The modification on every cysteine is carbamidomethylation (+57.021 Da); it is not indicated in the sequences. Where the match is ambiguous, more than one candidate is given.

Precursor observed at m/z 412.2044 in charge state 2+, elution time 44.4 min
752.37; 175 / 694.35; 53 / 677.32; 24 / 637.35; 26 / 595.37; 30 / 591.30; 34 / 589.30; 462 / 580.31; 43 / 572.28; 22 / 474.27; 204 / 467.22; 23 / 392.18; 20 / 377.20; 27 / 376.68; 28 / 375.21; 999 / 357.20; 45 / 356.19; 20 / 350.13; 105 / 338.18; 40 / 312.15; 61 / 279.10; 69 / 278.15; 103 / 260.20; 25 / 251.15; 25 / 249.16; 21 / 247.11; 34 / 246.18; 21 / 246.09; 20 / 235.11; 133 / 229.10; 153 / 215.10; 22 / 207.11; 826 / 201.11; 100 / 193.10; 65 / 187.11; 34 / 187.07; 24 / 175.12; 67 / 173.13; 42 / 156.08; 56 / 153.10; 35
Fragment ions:
ion	m/z
DV-CO internal	187.11
PM-CO internal	201.11
a2	207.11
DV internal	215.10
PM internal	229.10
b2	235.11
y2	278.15
YD internal	279.10
DVP internal	312.15
b3	350.13
y3-H2O	357.20
y3	375.21
y6^2+	376.68
y4	474.27
y5-NH3	572.28
y5	589.30
y6	752.37
Peptide call: AYDVPMK
Conf.: 0.99
Elemental formula: C37H58N8O11S
Monoisotopic mass: 822.3946 Da
Precursor error: -0.4 ppm
Explained intensity: 82%
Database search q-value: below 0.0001
Stretches of unproven order: M6-K7

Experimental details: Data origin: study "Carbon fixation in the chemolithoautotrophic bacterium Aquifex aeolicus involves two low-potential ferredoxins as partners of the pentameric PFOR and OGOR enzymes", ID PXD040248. Sample: Aquifex aeolicus. Sample conditions: strain: VF5; material: cells; medium: SME mineral medium with thiosulfate under H2/CO2; time: late exponential phase; extract: total protein extract (5% SDS), S-Trap digestion. Enzyme used for proteolysis: trypsin. Spectra were recorded on Q Exactive using HCD fragmentation.